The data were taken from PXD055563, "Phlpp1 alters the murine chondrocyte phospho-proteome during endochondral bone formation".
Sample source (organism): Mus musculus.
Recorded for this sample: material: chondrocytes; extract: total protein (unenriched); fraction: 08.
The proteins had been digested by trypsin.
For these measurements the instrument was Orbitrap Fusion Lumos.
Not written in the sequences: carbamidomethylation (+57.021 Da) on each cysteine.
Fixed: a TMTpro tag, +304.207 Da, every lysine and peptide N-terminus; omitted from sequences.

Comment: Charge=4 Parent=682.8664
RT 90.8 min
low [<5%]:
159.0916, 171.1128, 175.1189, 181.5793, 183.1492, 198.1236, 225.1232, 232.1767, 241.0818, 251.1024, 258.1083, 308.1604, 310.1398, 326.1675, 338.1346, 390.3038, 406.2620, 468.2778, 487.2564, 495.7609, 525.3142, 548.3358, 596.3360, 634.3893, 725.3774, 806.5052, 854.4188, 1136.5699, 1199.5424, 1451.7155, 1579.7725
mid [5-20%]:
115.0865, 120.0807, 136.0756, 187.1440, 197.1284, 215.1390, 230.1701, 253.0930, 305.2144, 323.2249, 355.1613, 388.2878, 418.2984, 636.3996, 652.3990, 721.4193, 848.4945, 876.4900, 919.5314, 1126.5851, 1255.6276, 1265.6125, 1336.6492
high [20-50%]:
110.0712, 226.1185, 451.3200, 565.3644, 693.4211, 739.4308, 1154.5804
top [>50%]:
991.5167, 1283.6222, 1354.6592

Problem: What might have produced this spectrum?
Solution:
  LFSSHDYEAPQEITLGANK, probability 99%

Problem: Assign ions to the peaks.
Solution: 451.3200: y1, 636.3996: y3, 693.4211: y4, 806.5052: y5, 418.2984: b1, 565.3644: b2, 652.3990: b3, 739.4308: b4, 876.4900: b5, 991.5167: b6, 1154.5804: b7, 1283.6222: b8, 1354.6592: b9, 1451.7155: b10, 1579.7725: b11, 548.3358: y2-NH3, 634.3893: b3-H2O, 721.4193: b4-H2O, 487.2564: b6-H2O++, 1136.5699: b7-H2O, 1265.6125: b8-H2O, 1336.6492: b9-H2O, 390.3038: a1, 848.4945: a5, 1126.5851: a7, 1255.6276: a8, 171.1128: internal-LG, 187.1440: internal-IT-CO, 197.1284: internal-IT-H2O, 198.1236: internal-PQ-CO, 215.1390: internal-IT, 226.1185: internal-PQ, 253.0930: internal-HD, 258.1083: internal-QE, 355.1613: internal-PQE, 110.0712: immonium H, 120.0807: immonium F, 136.0756: immonium Y, 305.2144: whole tag

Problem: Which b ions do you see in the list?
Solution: b1, b2, b3, b4, b5, b6, b7, b8, b9, b10 and b11.

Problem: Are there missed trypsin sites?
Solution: No site was missed.

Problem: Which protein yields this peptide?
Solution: Peptidyl-prolyl cis-trans isomerase FKBP10 (Fkbp10, Q61576), residues 415 to 433.